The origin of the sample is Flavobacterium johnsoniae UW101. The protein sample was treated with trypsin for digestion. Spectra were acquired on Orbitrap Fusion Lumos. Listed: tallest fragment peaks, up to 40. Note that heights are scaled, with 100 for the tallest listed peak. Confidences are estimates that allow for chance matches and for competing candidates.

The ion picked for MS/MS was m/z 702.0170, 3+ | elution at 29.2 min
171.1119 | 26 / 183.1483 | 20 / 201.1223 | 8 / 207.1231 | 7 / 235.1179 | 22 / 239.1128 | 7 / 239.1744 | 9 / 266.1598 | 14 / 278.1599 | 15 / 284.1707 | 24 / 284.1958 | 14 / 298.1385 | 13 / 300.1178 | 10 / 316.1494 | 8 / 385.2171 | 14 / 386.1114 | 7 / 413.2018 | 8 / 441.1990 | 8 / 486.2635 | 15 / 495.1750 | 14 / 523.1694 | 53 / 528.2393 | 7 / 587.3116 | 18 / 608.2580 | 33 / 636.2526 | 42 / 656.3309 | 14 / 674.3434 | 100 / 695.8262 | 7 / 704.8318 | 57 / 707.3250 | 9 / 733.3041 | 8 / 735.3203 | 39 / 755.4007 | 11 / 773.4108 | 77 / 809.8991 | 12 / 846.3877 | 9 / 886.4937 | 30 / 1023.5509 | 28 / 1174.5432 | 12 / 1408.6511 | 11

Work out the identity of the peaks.
171.11 [b2] | 201.12 [internal LS] | 207.12 [internal PH-CO] | 235.12 [internal PH] | 239.11 [internal TH] | 266.16 [y2-H2O] | 284.17 [y2] | 284.20 [b3] | 298.14 [internal LSD-H2O] | 300.12 [internal SDP] | 316.15 [internal LSD] | 385.22 [y3] | 386.11 [internal PHC(triox)] | 413.20 [internal LSDP] | 486.26 [y4] | 523.17 [internal PHC(triox)H] | 587.31 [y5] | 636.25 [internal PHC(triox)HI] | 656.33 [y6-H2O] | 674.34 [y6] | 695.83 [y12-H2O 2+] | 704.83 [y12 2+] | 733.30 [internal PIPHC(triox)H] | 735.32 [internal PHC(triox)HIV] | 755.40 [y7-H2O] | 773.41 [y7] | 809.90 [b15 2+] | 886.49 [y8] | 1023.55 [y9] | 1174.54 [y10] | 1408.65 [y12]

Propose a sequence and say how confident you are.
GLLSDPIPHC(triox)HIVSTTTHK (0.90)

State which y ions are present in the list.
y2, y3, y4, y5, y6, y7, y8, y9, y10 and y12.

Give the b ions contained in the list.
b2, b3 and b15.

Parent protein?
Serine hydroxymethyltransferase (glyA, A5FEF4), residues 204 to 222.